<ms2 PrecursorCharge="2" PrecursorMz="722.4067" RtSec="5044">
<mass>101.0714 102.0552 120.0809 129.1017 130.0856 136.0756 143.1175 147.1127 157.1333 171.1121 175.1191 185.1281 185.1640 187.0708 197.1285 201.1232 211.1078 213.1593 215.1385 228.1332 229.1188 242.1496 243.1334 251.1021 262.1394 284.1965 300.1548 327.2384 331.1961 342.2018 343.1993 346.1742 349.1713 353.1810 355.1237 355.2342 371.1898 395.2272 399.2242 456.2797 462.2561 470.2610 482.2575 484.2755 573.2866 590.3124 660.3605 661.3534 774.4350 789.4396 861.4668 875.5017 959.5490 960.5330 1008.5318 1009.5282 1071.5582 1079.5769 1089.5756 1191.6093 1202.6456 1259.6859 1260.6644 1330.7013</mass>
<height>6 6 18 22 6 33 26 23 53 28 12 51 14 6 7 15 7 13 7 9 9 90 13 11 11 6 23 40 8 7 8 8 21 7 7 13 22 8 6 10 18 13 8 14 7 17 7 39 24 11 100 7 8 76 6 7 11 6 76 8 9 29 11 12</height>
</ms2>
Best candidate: LAGLEVSLAQLSDK
Conf.: near certain, 99%
Monoisotopic mass: 1442.7981 Da; Error: +0.5 ppm; Backbone bonds with an ion: 12 of 13; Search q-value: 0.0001; Precursor neutral mass: 1442.799 Da
Identified fragments:
- 101.0714: Q immonium
- 102.0552: E immonium
- 129.1017: y1-H2O
- 130.0856: y1-NH3
- 143.1175: int(GL-CO)
- 147.1127: y1
- 157.1333: a2
- 171.1121: int(GL)
- 185.1281: b2
- 201.1232: int(SL)
- 211.1078: int(EV-H2O)
- 215.1385: int(LE-CO)
- 229.1188: int(EV)
- 242.1496: b3
- 243.1334: int(LE)
- 262.1394: y2
- 300.1548: int(GLE)
- 327.2384: a4
- 342.2018: int(LEV)
- 349.1713: y3
- 355.2342: b4
- 371.1898: int(AGLE)
- 399.2242: int(GLEV)
- 456.2797: a5
- 462.2561: y4
- 484.2755: b5
- 573.2866: y5-NH3
- 590.3124: y5
- 661.3534: y6
- 774.4350: y7
- 861.4668: y8
- 960.5330: y9
- 1071.5582: y10-H2O
- 1089.5756: y10
- 1259.6859: y12

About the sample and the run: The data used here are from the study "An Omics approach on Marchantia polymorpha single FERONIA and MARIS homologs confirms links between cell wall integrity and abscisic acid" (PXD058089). Sample source (organism): Marchantia polymorpha. Recorded for this sample: run type: fraction series; material: thallus with rhizoids; pooled conditions: Tak-1, Tak-2, Mpfer-1, Mpmri-1; extract: strong cation exchange fractionation; fraction: SCX fraction 5. The proteins underwent trypsin digestion. Instrument and fragmentation method: Q Exactive Plus, HCD.